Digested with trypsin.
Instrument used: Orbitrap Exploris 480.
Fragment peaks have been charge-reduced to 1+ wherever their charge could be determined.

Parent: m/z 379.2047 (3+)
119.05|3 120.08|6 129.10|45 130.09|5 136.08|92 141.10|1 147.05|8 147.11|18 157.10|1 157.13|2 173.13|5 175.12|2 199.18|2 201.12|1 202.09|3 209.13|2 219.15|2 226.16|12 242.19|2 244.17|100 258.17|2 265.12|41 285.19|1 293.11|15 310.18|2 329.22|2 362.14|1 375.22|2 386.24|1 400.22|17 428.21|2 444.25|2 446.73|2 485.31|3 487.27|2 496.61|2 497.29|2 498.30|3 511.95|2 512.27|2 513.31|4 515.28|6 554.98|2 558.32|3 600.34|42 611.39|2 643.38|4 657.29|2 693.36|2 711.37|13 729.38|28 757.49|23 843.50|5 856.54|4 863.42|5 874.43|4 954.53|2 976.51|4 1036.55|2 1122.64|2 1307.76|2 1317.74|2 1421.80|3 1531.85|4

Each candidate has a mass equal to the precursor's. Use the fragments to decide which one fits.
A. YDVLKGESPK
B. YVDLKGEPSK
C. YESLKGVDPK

It's C: YESLKGVDPK. b and y ions with a match: 4 for A, 2 for B and 7 for C.

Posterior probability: 99%
Assigned peaks: 147.11 = y1 +K | 244.17 = y2 +P | 515.28 = y5 +GVD | 643.38 = y6 +K | 843.50 = y8 +SL | 293.11 = b2 +YE | 446.73 = b8²⁺ | 129.10 = y1-H2O | 130.09 = y1-NH3 | 226.16 = y2-H2O | 954.53 = y9-H2O | 362.14 = b3-H2O | 874.43 = b8-H2O | 265.12 = a2 | 157.10 = internal-GV | 173.13 = internal-SL-CO | 201.12 = internal-SL | 242.19 = internal-LK | 329.22 = internal-SLK | 386.24 = internal-SLKG | 400.22 = internal-KGVD | 136.08 = immonium Y